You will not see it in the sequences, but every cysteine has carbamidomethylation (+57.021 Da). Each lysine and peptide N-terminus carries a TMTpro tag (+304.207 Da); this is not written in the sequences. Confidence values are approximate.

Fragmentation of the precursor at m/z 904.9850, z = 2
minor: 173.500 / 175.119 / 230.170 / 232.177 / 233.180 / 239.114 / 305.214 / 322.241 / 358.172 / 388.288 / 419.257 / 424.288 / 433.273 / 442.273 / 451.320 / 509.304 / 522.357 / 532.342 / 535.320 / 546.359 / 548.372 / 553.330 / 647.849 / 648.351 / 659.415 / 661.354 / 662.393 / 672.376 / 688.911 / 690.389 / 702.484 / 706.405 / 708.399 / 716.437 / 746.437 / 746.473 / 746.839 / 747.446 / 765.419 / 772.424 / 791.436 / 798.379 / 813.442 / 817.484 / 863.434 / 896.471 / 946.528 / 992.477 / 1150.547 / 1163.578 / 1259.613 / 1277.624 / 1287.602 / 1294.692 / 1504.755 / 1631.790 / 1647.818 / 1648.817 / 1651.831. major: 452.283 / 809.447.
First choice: NLNGCETGHAK
Certainty: secure
Mods: only the fixed ones
Molecular formula: C63[13C]14H127N19[15N]4O24S
Precursor error: +3.2 ppm
Explained intensity: 17%
Bond coverage: 9 of 10
Protein: Mono-ADP ribosylhydrolase 2 (Macrod2, A0A8I5ZYG2)
Position in protein: 119-129
Organism: Rattus norvegicus
Matched peaks:
* 305.214 = cleaved tag
* 419.257 = b1
* 451.320 = y1
* 522.357 = y2
* 532.342 = b2
* 659.415 = y3
* 716.437 = y4
* 817.484 = y5
* 863.434 = b5
* 896.471 = prec-NH3++
* 946.528 = y6
* 992.477 = b6
* 1150.547 = b8
* 1163.578 = y8
* 1259.613 = y9-H2O
* 1277.624 = y9
* 1287.602 = b9

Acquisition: The sample material stems from Rattus norvegicus. Sample details: material: whole brain. The digestion used trypsin. The measurements used Orbitrap Fusion as the mass spectrometer and HCD for fragmentation.